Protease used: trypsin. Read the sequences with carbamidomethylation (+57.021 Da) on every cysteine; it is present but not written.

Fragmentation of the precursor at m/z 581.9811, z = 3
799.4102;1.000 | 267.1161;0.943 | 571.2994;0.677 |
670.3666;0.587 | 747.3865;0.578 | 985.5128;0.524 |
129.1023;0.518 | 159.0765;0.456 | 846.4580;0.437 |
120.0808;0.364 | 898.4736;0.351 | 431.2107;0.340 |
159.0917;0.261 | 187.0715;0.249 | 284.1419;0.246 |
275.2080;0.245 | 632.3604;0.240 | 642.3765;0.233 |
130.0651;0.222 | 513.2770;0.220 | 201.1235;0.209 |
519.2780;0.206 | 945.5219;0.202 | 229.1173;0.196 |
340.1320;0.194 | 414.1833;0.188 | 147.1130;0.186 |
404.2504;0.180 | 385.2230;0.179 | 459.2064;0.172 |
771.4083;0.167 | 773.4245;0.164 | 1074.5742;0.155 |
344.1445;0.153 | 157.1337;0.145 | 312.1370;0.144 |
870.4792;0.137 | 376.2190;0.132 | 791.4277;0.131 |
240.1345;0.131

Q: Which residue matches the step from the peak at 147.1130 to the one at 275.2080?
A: Subtraction gives 128.0950, which matches the residue mass of lysine (K) (128.0950).

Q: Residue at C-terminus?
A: K = lysine.

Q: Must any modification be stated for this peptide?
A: Modifications to report: none.

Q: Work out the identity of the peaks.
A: y1-18 = 129.1023, y1 = 147.1130, immonium W = 159.0917, int DI-28 = 201.1235, int DI = 229.1173, y2 = 275.2080, int DLD = 344.1445, b3 = 385.2230, y3 = 404.2504, y4 = 519.2780, b4 = 571.2994, y5 = 632.3604, a5 = 642.3765, b5 = 670.3666, y6 = 747.3865, b6 = 799.4102, y7 = 846.4580, a7 = 870.4792, b7 = 898.4736, y8 = 945.5219, y9 = 1074.5742

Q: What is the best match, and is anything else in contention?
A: RDIWVEVVDLDEKK
Match probability: 0.99

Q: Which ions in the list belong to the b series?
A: b3, b4, b5, b6 and b7.

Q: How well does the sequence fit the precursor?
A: Expected m/z 581.9807; deviation +0.7 ppm.